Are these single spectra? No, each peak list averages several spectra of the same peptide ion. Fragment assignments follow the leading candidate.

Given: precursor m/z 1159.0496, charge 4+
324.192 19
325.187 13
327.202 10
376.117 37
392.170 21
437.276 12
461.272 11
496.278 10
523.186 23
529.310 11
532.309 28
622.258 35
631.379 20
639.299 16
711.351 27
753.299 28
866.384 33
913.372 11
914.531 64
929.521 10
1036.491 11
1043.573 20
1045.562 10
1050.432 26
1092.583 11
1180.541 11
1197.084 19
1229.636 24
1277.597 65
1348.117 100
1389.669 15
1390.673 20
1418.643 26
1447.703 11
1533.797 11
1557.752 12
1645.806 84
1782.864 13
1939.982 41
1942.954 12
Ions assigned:
m/z 392.170: y3
m/z 622.258: y5
m/z 753.299: y6
m/z 866.384: y7
m/z 1036.491: y9
m/z 1180.541: y11
m/z 1277.597: y12
m/z 639.299: y12^2
m/z 1390.673: y13
m/z 1447.703: y14
m/z 1645.806: y16
m/z 1348.117: y24^2
m/z 327.202: b4
m/z 1782.864: b19
m/z 325.187: int(GLPG)
m/z 376.117: int(DME)
m/z 523.186: int(DMEF)
Call: GGIVTGDGM[Oxidation]GM[Oxidation]ALSHGVPLRDMEFVQYHPTGLPGSGILMTEGC[Carbamidomethyl]R (30%) or GGIVTGDGMGM[Oxidation]ALSHGVPLRDM[Oxidation]EFVQYHPTGLPGSGILMTEGC[Carbamidomethyl]R (30%) or GGIVTGDGM[Oxidation]GMALSHGVPLRDM[Oxidation]EFVQYHPTGLPGSGILMTEGC[Carbamidomethyl]R (25%)
Same sequence; the site is what is uncertain.

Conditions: This sample is of Escherichia coli origin. Method used for fragmentation: HCD.